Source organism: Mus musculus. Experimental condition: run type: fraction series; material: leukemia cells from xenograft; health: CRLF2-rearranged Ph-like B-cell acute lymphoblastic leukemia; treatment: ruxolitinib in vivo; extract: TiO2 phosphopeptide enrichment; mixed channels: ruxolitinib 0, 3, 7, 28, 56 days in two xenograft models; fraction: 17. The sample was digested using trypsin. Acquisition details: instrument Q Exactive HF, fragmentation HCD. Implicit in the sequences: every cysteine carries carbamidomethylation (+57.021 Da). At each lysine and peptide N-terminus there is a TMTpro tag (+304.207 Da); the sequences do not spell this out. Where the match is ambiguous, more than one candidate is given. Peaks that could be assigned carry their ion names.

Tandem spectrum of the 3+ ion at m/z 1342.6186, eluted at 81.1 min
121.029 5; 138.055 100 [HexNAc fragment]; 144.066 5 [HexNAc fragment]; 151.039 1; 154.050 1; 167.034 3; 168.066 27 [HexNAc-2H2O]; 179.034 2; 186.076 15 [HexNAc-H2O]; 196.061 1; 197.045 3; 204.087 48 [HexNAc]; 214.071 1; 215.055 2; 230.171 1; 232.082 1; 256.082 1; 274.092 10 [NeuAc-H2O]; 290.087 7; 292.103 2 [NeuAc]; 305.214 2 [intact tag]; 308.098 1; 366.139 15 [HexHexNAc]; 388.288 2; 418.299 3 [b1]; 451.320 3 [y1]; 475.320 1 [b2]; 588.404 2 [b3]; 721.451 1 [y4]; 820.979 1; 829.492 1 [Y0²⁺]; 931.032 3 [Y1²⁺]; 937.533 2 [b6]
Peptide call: LGIYADVGNK plus an N-glycan near 2368 Da; its composition is open
Estimated confidence: 90%
Measured neutral mass: 4024.834 Da